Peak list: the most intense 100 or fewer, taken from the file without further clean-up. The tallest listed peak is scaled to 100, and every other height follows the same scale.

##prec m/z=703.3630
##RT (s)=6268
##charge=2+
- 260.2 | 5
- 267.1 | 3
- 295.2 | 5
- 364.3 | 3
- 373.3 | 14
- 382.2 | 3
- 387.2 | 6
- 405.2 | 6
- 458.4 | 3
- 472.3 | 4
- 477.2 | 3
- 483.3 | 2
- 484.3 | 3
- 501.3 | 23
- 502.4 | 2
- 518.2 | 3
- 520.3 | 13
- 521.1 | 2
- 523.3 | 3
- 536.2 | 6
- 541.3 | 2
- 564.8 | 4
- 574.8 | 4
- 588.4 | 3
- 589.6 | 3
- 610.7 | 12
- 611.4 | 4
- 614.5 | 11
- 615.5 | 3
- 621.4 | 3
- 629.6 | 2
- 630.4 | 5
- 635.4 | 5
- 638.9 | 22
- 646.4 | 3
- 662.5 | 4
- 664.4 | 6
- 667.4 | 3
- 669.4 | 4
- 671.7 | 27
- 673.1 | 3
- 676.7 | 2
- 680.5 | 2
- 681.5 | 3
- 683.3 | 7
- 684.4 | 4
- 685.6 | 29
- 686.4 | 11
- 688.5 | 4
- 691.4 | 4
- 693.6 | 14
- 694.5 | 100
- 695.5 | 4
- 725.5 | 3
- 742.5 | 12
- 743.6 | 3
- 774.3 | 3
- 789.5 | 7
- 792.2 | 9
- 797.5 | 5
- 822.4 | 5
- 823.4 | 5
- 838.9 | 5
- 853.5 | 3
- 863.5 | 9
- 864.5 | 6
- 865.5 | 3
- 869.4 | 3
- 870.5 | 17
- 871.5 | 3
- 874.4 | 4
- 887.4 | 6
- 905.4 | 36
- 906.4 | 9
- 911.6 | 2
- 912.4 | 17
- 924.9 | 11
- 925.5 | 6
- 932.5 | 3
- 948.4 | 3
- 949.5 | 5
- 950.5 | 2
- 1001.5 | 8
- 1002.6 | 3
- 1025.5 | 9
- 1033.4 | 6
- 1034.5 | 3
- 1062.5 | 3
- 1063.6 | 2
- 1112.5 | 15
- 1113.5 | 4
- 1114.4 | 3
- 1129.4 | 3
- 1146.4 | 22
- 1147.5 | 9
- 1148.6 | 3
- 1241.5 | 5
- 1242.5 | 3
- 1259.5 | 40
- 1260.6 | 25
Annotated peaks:
ion	m/z
y(2) +LK	260.2
y(3) +L	373.3
y(4) +Q	501.3
y(5) +L	614.5
y(6) +Q	742.5
y(7) +Q	870.5
y(8) +M	1001.5
y(10)(2+) +QM(ox)	638.9
b(3) +(ac)-SQM(ox)	405.2
b(4) +M	536.2
b(6) +QQ	792.2
b(7) +L	905.4
b(8) +Q	1033.4
b(9) +L	1146.4
b(10) +L	1259.5
y(4)-H2O	483.3
y(4)-NH3	484.3
y(7)-NH3	853.5
b(3)-H2O	387.2
b(4)-H2O	518.2
b(6)-H2O	774.3
b(7)-H2O	887.4
b(9)-NH3	1129.4
b(10)-H2O	1241.5
parent-H2O(2+)	694.5
y(4)+i	502.4
y(5)+i	615.5
y(6)+i	743.6
y(7)+i	871.5
b(7)+i	906.4
y(8)+i	1002.6
b(8)+i	1034.5
b(9)+i	1147.5
b(10)+i	1260.6
Suggested sequence: (ac)-SQM(ox)MQQLQLLK
Probability correct: 0.99
Other candidates: none close
Formula: C59H104N16O19S2; Theoretical neutral mass: 1404.7105 Da; Precursor mass error: +0.7 ppm; Matched intensity: 54%; Bonds covered: 9 of 10; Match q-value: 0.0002; Neutral mass: 1404.711 Da

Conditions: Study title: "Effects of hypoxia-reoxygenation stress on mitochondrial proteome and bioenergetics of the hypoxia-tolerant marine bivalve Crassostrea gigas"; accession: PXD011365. Organism: Magallana gigas. The sample: material: gill mitochondria; extract: phosphoprotein-enriched mitochondrial proteins. Protein cleavage by trypsin. Fragmentation was done with CID. Expect fragment mass errors of up to 0.5 m/z.